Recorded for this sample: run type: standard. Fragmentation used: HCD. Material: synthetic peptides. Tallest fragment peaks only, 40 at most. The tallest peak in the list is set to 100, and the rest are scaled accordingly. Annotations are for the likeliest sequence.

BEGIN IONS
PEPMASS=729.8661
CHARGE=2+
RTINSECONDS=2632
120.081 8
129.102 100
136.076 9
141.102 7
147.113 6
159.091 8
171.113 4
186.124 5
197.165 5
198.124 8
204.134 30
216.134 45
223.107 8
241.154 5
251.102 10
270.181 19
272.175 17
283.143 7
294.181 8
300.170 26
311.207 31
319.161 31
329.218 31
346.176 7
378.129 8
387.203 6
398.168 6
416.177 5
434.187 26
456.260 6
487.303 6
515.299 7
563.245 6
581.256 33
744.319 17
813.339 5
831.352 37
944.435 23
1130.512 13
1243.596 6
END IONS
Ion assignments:
mz,ion
147.113,y1
204.134,y2
319.161,y3
434.187,y4
581.256,y5
744.319,y6
831.352,y7
416.177,y7++
944.435,y8
1130.512,y9
1243.596,y10
216.134,b2
329.218,b3
515.299,b4
129.102,y1-H2O
186.124,y2-H2O
563.245,y5-H2O
813.339,y7-H2O
198.124,b2-H2O
311.207,b3-H2O
487.303,a4
223.107,internal-SY-CO
251.102,internal-SY
272.175,internal-LW-CO
300.170,internal-LW
378.129,internal-FDD
387.203,internal-WLS
398.168,internal-SYF
120.081,imm(F)
136.076,imm(Y)
159.091,imm(W)
Assignment: SKLWLSYFDDGK (confidence 99%)
Modified residues: none | Elemental formula: C69H99N15O20 | Calculated mass: 1457.7191 Da | Measured neutral mass: 1457.718 Da | Order not shown by the fragments: S1-K2